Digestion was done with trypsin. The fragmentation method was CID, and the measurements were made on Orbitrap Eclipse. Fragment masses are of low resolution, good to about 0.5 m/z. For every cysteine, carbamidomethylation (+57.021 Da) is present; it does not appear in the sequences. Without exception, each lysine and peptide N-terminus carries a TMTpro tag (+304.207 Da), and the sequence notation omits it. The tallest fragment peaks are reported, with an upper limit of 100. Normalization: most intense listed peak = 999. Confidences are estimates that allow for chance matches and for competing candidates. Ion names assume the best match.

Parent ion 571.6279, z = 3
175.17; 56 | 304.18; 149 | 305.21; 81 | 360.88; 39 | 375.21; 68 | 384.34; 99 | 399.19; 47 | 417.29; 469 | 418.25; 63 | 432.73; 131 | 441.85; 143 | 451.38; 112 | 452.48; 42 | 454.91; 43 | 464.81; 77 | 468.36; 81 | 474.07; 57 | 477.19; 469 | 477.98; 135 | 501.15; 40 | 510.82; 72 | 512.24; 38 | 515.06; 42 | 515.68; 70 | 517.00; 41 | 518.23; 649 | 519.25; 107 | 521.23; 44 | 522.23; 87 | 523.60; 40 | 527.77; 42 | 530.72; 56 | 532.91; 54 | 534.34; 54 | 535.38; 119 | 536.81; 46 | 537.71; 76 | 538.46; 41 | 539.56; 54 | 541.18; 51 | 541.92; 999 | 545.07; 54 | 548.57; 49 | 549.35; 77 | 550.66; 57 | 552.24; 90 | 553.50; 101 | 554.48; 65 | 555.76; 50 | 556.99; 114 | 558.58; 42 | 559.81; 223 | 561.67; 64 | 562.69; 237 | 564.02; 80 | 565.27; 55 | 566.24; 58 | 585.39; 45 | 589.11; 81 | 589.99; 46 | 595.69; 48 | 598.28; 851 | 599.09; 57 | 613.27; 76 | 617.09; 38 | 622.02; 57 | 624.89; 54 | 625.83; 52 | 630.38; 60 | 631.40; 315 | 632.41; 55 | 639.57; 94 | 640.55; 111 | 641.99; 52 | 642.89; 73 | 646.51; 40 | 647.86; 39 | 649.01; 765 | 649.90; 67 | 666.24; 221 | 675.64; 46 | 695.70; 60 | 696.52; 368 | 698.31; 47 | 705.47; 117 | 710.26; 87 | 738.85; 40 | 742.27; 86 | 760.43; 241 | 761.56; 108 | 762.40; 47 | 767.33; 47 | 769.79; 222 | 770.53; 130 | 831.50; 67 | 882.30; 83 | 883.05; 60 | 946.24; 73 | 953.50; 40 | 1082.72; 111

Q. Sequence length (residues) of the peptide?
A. It has 12 residues.

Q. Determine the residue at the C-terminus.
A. Arginine, i.e. R.

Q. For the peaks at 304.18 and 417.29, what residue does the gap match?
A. Delta = 113.11; match: leucine or isoleucine (L/I) (residue mass 113.08).

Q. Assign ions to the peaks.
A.
175.17,y1 +R
304.18,y2 +E
417.29,y3 +I
518.23,y4 +T
631.40,y5 +L
760.43,y6 +E
831.50,y7 +A
535.38,b2 +TE
666.24,b3 +M
767.33,b4 +T
384.34,b4^2
882.30,b5 +D
441.85,b5^2
953.50,b6 +A
477.19,b6^2
541.92,b7^2 +E
598.28,b8^2 +L
649.01,b9^2 +T
705.47,b10^2 +I
769.79,b11^2 +E
468.36,b6-H2O^2
696.52,b10-H2O^2
418.25,y3 13C
519.25,y4 13C
632.41,y5 13C
761.56,y6 13C

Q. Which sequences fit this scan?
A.
1) TEMTDAELTIER	confident

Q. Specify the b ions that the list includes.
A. b2, b3, b4, b5, b6, b7, b8, b9, b10 and b11.

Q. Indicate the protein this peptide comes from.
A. 17-beta-hydroxysteroid dehydrogenase type 6 (Hsd17b6, Q9R092), residues 211 to 222.

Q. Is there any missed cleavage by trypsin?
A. Zero.